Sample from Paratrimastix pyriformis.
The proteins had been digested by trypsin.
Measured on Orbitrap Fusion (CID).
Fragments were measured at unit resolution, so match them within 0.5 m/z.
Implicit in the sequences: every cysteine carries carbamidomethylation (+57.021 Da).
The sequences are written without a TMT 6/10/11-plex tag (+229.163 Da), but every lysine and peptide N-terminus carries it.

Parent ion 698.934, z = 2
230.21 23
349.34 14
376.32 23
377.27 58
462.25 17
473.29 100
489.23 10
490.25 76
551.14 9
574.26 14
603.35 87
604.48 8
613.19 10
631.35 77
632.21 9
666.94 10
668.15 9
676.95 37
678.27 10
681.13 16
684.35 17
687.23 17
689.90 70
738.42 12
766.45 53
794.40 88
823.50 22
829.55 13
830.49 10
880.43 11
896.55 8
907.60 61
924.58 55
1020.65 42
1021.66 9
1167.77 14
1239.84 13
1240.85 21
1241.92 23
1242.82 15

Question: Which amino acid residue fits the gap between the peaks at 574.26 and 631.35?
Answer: For a gap of 57.09, the match is glycine (G), with residue mass 57.02.

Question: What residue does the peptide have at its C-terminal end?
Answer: K (lysine).

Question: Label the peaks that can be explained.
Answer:
376.32  y1+ +K
473.29  y2+ +P
574.26  y3+ +T
631.35  y4+ +G
794.40  y5+ +Y
907.60  y6+ +L
1020.65  y7+ +I
377.27  b1+ +F
490.25  b2+ +I
603.35  b3+ +L
766.45  b4+ +Y
823.50  b5+ +G
924.58  b6+ +T
349.34  a1+
462.25  a2+
738.42  a4+
896.55  a6+
689.90  precursor-H2O++
604.48  b3+ isotope
632.21  y4+ isotope

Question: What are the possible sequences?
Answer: FILYGTPK (secure)